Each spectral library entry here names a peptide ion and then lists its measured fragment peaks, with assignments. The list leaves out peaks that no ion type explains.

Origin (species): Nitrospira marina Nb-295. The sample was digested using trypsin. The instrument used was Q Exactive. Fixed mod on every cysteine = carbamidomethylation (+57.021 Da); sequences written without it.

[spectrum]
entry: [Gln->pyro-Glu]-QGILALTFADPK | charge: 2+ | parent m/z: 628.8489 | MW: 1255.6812
- 226.154 = 10.68% y2-H2O
- 244.164 = 100.00% y2
- 254.149 = 11.06% a3
- 282.143 = 5.30% b3
- 334.137 = 4.55% FAD internal
- 367.233 = 30.83% a4
- 395.227 = 43.33% b4
- 430.227 = 3.68% y4
- 435.187 = 3.53% TFAD internal
- 466.265 = 21.39% b5
- 577.292 = 11.10% y5
- 678.345 = 26.98% y6
- 791.428 = 30.18% y7
- 862.464 = 17.15% y8
Reliability: 0.99